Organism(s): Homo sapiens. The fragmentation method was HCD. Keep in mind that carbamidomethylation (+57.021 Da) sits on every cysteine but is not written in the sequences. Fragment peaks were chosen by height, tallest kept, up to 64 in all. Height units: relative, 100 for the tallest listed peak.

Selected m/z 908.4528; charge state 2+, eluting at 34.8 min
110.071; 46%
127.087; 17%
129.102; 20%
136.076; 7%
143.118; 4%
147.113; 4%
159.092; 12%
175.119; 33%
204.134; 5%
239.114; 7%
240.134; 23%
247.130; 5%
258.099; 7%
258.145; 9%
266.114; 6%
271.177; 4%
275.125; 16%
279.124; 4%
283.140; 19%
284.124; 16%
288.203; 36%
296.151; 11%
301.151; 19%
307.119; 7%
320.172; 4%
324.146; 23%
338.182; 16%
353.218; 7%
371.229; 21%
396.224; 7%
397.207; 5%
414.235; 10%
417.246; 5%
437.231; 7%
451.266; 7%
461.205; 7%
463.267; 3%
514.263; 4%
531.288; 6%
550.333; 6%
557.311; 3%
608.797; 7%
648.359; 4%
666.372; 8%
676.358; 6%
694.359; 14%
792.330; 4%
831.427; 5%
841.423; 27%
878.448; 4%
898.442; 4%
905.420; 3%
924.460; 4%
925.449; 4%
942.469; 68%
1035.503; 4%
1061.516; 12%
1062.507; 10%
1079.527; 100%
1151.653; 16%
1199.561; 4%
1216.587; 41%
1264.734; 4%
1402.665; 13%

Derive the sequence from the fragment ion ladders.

The precursor, m/z 908.4528 with charge state 2+, has neutral mass 1814.891 Da.

From the C-terminus, the y series, with water plus one proton (19.018) as its origin:
y1 175.119: +156.101 = R
y2 288.203: +113.084 = L/I
y3 417.246: +129.043 = E
y4 531.288: +114.042 = N
y5 694.359: +163.071 = Y
y6 841.423: +147.064 = F
y7 942.469: +101.046 = T
y8 1079.527: +137.058 = H
y9 1216.587: +137.060 = H
y10 1402.665: +186.078 = W
Between the last y ion and the whole peptide (MH+): 413.23 = a gap of unknown composition

b-ion ladder, read starting at the N-terminus, from a single proton (1.007):
b(n) 301.151: +300.144 = a gap of unknown composition
b(n) 414.235: +113.084 = L/I

So far the sequence reads [300.144]LWHHTFYNELR, with masses in place of the unread parts. Leu and Ile weigh the same, so both are written L.

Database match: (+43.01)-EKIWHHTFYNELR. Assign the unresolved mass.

The gap of 300.144 is (+43.01)-EK, calculated 300.143.
The peptide's calculated mass is 1814.885 Da.

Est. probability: 99%
Ion assignments: 175.119 y1; 288.203 y2; 417.246 y3; 531.288 y4; 694.359 y5; 841.423 y6; 942.469 y7; 1079.527 y8; 1216.587 y9; 608.797 y9^2+; 1402.665 y10; 301.151 b2; 414.235 b3; 271.177 y2-NH3; 514.263 y4-NH3; 924.460 y7-H2O; 925.449 y7-NH3; 1061.516 y8-H2O; 1062.507 y8-NH3; 1199.561 y9-NH3; 283.140 b2-H2O; 284.124 b2-NH3; 396.224 b3-H2O; 397.207 b3-NH3; 239.114 internal-HT; 247.130 internal-HH-CO; 275.125 internal-HH; 296.151 internal-WH-CO; 324.146 internal-WH; 437.231 internal-IWH; 461.205 internal-WHH; 110.071 imm H; 136.076 imm Y; 159.092 imm W